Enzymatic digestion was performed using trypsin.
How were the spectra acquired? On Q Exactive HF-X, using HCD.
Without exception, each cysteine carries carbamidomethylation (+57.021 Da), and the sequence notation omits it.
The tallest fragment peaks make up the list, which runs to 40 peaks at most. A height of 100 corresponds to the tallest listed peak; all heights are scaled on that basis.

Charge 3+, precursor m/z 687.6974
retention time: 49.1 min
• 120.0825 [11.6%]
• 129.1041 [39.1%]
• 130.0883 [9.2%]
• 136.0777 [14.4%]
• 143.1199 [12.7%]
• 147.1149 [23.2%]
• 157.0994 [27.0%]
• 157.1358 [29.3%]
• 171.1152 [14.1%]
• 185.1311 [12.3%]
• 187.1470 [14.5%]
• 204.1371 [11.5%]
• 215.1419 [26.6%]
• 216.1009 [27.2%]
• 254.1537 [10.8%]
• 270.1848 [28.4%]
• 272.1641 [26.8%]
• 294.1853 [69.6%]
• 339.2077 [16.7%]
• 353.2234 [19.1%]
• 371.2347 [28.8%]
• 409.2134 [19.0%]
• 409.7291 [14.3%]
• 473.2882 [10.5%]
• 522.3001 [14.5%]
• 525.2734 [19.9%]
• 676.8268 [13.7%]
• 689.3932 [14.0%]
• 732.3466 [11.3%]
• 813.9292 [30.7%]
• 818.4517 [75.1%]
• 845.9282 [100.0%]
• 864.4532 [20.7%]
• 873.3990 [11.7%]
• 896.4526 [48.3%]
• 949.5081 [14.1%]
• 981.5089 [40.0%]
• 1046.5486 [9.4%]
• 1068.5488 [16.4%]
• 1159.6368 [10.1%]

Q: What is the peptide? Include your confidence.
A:
#1 VGITPLQHM[+15.9949]SYPAQLDFK (0.99)

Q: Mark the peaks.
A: {"y1": 147.1149, "y2": 294.1853, "y3": 409.2134, "y4": 522.3001, "y7": 818.4517, "y7++": 409.7291, "y8": 981.5089, "y9": 1068.5488, "y11++": 676.8268, "y14++": 845.9282, "y15++": 896.4526, "b2": 157.0994, "b3": 270.1848, "b4": 371.2347, "y1-NH3": 130.0883, "y12-NH3++": 732.3466, "y14-CH4SO++": 813.9292, "y15-CH4SO++": 864.4532, "b4-H2O": 353.2234, "a2": 129.1041, "int GI-CO": 143.1199, "int GI": 171.1152, "int IT-CO": 187.1470, "int IT": 215.1419, "int GIT-H2O": 254.1537, "int GIT": 272.1641, "int PLQ": 339.2077, "int PAQLD": 525.2734, "F immonium": 120.0825, "Y immonium": 136.0777}

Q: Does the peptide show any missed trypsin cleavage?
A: No missed cleavages.

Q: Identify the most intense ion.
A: m/z 845.9282 is assigned as y14++, that is, the last 14 residues (PLQHMSYPAQLDFK), charge 2+.